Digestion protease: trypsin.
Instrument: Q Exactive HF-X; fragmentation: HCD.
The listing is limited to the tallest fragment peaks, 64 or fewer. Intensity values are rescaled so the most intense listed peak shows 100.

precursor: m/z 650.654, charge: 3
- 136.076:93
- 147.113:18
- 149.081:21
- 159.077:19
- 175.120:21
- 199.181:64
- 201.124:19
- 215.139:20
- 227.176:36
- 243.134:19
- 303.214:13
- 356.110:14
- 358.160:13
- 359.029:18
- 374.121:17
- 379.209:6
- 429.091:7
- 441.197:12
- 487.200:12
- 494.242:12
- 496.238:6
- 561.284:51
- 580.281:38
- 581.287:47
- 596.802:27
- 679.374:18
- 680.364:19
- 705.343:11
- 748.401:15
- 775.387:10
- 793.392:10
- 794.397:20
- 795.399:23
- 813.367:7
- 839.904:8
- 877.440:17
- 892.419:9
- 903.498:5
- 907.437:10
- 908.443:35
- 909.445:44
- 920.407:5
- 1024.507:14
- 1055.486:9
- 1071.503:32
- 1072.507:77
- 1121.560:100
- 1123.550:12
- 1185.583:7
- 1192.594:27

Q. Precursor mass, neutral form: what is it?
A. 1948.940 Da, found by subtracting 1.00728 from the m/z and multiplying the difference by 3.

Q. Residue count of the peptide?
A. The peptide is 17 residues long.

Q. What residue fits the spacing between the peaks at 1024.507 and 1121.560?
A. The spacing comes out at 97.053. That corresponds to proline (P), residue mass 97.053.

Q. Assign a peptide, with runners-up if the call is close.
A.
- SAIEEDIAPFETNTEKR (0.99)

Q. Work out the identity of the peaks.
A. 159.077: b2; 175.120: y1; 303.214: y2; 356.110: int EED-18; 358.160: int EDI; 374.121: int EED; 561.284: y9(2+); 596.802: y10(2+); 748.401: y6; 775.387: y13(2+); 839.904: y14(2+); 877.440: y7; 908.443: b9-18; 1024.507: y8; 1121.560: y9; 1192.594: y10

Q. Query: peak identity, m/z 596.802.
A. That's y10(2+) at m/z 596.802, in other words the last 10 residues (APFETNTEKR), charge 2+.

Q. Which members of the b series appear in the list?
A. b2.

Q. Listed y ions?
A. y1, y2, y6, y7, y8, y9, y10, y13 and y14.

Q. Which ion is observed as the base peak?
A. The peak at m/z 1121.560 is assigned to y9, which represents the last 9 residues (PFETNTEKR), charge 1+.